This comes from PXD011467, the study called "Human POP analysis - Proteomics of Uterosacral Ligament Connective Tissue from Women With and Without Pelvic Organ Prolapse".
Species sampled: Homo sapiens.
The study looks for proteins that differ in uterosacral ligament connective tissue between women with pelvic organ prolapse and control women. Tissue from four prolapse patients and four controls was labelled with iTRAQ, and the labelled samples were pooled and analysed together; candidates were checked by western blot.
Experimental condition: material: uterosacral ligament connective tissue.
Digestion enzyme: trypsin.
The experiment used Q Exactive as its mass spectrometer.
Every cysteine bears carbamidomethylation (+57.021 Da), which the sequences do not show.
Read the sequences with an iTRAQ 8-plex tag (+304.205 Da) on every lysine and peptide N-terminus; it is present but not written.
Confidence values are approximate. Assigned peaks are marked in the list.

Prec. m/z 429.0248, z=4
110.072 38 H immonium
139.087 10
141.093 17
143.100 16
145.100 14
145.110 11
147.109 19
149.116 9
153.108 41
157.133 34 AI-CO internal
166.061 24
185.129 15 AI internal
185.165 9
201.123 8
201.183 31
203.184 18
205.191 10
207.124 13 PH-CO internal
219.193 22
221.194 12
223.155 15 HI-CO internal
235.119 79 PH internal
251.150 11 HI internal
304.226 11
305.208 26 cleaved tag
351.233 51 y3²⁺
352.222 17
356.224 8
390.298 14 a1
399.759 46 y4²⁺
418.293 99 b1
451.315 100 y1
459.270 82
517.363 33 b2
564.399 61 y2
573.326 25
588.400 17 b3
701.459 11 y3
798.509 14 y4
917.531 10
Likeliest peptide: LVAIVDPHIK (confident, 99%)
Elemental formula: C66[13C]14H137N19[15N]2O19
Precursor error: -6.4 ppm
Share of listed intensity explained: 61%
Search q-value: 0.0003
From protein: Neutral alpha-glucosidase AB (GANAB, Q14697)
Species: Homo sapiens
Order not shown by the fragments: I4-D6